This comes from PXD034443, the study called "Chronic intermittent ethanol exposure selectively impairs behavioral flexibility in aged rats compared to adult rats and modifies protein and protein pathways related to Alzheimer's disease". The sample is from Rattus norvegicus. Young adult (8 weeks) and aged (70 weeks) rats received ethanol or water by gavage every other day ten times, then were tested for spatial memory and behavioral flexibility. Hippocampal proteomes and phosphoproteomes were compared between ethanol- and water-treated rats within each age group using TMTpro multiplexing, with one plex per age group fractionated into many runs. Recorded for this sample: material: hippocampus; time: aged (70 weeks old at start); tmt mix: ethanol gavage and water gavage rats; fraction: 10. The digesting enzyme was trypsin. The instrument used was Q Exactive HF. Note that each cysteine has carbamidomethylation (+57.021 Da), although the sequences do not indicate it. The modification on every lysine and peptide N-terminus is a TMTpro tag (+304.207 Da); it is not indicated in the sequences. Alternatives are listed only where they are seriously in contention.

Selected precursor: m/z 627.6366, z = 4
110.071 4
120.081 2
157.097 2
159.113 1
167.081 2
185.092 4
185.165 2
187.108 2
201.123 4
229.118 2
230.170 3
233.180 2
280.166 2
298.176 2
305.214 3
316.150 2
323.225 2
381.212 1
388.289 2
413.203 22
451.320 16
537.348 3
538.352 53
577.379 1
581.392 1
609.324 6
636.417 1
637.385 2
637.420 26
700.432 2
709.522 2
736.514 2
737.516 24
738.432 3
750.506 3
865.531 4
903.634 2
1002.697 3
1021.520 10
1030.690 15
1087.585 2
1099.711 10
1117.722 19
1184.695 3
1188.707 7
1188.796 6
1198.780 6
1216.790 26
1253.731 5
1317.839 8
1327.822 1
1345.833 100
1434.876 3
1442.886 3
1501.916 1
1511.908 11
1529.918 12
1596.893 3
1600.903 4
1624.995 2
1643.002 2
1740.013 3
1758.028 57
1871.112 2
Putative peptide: KPPVSVEPSLDIVSK
Probability correct: 99%
Alternative assignments: none found
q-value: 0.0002
From protein: Ribosome-binding protein 1 (Rrbp1, F1M853)
Protein positions: 1146-1160
Species: Rattus norvegicus
Observed mass: 2506.517 Da
Labelled peaks: 451.320 y1, 538.352 y2, 637.420 y3, 750.506 y4, 865.531 y5, 737.516 b1, 1030.690 b4, 1117.722 b5, 1216.790 b6, 1345.833 b7, 1442.886 b8, 1529.918 b9, 1643.002 b10, 1758.028 b11, 1871.112 b12, 1099.711 b5-H2O, 1198.780 b6-H2O, 1327.822 b7-H2O, 1511.908 b9-H2O, 1624.995 b10-H2O, 1740.013 b11-H2O, 709.522 a1, 903.634 a3, 1002.697 a4, 1188.796 a6, 1317.839 a7, 1501.916 a9, 157.097 internal PS-CO, 159.113 internal VS-CO, 167.081 internal PS-H2O, 185.092 internal PS, 187.108 internal VS, 201.123 internal SL, 229.118 internal VE, 280.166 internal PSL-H2O, 298.176 internal PSL, 316.150 internal SVE, 381.212 internal PPVS, 413.203 internal SVEP, 609.324 internal PPVSVE, 305.214 cleaved tag